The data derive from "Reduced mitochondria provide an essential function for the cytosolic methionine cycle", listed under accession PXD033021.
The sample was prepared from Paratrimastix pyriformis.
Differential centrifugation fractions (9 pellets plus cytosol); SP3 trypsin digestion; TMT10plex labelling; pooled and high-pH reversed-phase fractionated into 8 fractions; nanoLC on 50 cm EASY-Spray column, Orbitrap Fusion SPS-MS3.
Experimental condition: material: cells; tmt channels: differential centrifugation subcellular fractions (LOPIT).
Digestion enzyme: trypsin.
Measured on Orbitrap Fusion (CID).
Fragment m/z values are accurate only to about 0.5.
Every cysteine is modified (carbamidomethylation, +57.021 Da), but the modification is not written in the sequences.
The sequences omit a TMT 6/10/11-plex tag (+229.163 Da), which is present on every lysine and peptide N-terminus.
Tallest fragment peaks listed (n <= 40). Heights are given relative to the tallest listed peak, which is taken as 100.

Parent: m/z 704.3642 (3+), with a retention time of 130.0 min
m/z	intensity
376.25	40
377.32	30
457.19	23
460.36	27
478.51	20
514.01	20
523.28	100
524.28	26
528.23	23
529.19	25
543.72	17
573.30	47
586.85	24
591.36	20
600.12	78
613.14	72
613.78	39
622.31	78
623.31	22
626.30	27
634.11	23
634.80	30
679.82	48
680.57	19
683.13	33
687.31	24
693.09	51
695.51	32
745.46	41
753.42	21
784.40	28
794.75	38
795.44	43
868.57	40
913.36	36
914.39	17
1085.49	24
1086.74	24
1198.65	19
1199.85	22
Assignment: EGPISAWDICMVM[Oxidation]K
Match confidence: 99%
Alternative assignments: none in contention
Modifications: oxidation on M13; Formula: C87[13C]8H153N19[15N]2O26S3; Precursor error: +1.9 ppm; Matched intensity: 54%; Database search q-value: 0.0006; Species: Paratrimastix pyriformis; Residues whose order the peaks leave open: E1-I4, S5-A6, W7-D8
Identified fragments:
376.25	40	y1
377.32	30	n/a
457.19	23	y5++
460.36	27	n/a
478.51	20	n/a
514.01	20	y6++
523.28	100	y2
524.28	26	y2 iso1
528.23	23	n/a
529.19	25	n/a
543.72	17	b8++
573.30	47	n/a
586.85	24	n/a
591.36	20	n/a
600.12	78	b9++
613.14	72	n/a
613.78	39	n/a
622.31	78	y3
623.31	22	y3 iso1
626.30	27	b4
634.11	23	n/a
634.80	30	n/a
679.82	48	b10++
680.57	19	n/a
683.13	33	n/a
687.31	24	n/a
693.09	51	n/a
695.51	32	n/a
745.46	41	b11++
753.42	21	y4
784.40	28	b6
794.75	38	b12++
795.44	43	n/a
868.57	40	b13++
913.36	36	y5
914.39	17	y5 iso1
1085.49	24	b8
1086.74	24	n/a
1198.65	19	b9
1199.85	22	n/a